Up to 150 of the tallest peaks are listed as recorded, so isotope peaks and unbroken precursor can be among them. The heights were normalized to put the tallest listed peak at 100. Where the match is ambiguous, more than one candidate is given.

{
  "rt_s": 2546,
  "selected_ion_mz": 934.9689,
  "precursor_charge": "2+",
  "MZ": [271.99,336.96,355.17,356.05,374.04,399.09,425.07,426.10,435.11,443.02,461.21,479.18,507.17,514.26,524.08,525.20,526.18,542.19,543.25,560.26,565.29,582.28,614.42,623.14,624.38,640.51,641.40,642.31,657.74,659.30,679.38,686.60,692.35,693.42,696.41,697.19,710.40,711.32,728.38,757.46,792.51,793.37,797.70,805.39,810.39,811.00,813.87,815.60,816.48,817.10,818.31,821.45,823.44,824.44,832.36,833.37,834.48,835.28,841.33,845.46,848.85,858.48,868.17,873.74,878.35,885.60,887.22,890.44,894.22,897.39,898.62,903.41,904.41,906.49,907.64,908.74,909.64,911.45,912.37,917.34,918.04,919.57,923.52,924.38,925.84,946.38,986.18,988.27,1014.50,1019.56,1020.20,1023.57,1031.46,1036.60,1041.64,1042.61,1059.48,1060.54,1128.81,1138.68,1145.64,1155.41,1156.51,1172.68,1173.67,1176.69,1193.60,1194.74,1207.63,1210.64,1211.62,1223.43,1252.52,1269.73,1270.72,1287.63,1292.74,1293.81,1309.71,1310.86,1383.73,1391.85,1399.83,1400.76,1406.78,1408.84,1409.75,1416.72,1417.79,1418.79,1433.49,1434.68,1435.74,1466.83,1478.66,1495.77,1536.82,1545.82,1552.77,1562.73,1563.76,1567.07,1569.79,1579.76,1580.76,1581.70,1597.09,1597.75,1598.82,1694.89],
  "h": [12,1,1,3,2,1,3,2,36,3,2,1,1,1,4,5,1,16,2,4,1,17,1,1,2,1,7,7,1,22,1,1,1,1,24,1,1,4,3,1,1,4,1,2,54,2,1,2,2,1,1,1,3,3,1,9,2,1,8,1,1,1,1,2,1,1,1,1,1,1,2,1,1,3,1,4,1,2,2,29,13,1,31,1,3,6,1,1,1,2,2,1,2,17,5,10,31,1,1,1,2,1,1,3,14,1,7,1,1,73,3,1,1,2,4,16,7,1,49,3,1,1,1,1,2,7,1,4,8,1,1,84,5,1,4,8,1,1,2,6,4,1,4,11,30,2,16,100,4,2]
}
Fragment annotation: y2 271.99, y3 435.11, y4 582.28, y5 696.41, y6 810.39, y7 923.52, y8 1036.60, y9 1210.64, y10 1309.71, y11 1408.84, y12 1495.77, b6 560.26, b7 659.30, b8 833.37, b9 946.38, b10 1059.48, b11 1173.67, b12 1287.63, b13 1434.68, b14 1597.75, y6-NH3 793.37, y7-NH3 906.49, y8-NH3 1019.56, y9-NH3 1193.60, y10-NH3 1292.74, y12-NH3 1478.66, b4-H2O 356.05, b6-H2O 542.19, b7-H2O 641.40, b7-NH3 642.31, b10-H2O 1041.64, b12-NH3 1270.72, b13-H2O 1416.72, b13-NH3 1417.79, b14-H2O 1579.76, b14-NH3 1580.76, a11 1145.64, a14 1569.79, b6-H2O iso1 543.25, b8 iso1 834.48, y7-NH3 iso1 907.64, y7 iso1 924.38, b10 iso1 1060.54, y9-NH3 iso1 1194.74, y9 iso1 1211.62, y10-NH3 iso1 1293.81, y10 iso1 1310.86, y11 iso1 1409.75, b13-NH3 iso1 1418.79, b13 iso1 1435.74, b14-NH3 iso1 1581.70, b14 iso1 1598.82
Possible identities:
* (cam)-SGTASVVC(pam)LLNNFYPR (moderate, 70%)

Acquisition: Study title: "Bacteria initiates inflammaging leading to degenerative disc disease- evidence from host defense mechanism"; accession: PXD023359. The specimen is from Homo sapiens. Conditions of this sample: clinical group: normal disc. Digest: trypsin. Note that the data were acquired on LTQ Orbitrap Velos with CID fragmentation. The fragment scans are low resolution (about ±0.5 m/z).